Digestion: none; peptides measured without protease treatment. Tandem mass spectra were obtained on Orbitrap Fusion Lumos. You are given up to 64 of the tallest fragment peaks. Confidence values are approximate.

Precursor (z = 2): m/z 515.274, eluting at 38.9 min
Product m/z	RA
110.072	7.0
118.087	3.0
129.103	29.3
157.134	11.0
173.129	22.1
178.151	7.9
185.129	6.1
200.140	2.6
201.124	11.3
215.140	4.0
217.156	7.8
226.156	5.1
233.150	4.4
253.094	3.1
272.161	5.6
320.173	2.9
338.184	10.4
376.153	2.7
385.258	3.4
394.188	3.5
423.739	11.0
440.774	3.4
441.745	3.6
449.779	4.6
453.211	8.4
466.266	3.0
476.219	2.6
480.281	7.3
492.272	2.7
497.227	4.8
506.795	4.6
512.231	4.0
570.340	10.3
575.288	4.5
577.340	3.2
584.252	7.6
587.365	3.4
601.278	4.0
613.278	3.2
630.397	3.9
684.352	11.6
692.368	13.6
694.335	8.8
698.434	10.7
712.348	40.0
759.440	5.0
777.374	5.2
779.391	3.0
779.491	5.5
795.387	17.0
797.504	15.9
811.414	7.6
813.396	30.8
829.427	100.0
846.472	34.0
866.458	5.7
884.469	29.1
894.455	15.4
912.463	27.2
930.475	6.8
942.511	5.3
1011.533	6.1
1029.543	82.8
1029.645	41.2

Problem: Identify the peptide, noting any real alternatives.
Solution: SLHDMKTVV - 99%

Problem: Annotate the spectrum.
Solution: 118.087 y1, 217.156 y2, 577.340 y5, 692.368 y6, 829.427 y7, 942.511 y8, 201.124 b2, 338.184 b3, 453.211 b4, 584.252 b5, 712.348 b6, 813.396 b7, 912.463 b8, 215.140 y4-NH3^2+, 811.414 y7-H2O, 320.173 b3-H2O, 694.335 b6-H2O, 795.387 b7-H2O, 894.455 b8-H2O, 173.129 a2, 684.352 a6, 884.469 a8, 1029.543 precursor, 253.094 int(HD), 476.219 int(DMKT), 512.231 int(HDMK), 110.072 imm(H)

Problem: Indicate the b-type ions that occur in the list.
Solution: b2, b3, b4, b5, b6, b7 and b8.

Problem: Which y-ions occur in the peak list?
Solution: y1, y2, y5, y6, y7 and y8.

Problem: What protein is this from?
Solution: Transformation/transcription domain-associated protein (TRRAP, Q9Y4A5), residues 2963 to 2971.

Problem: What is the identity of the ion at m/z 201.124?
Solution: m/z 201.124 corresponds to b2, i.e. the first 2 residues (SL), charge 1+.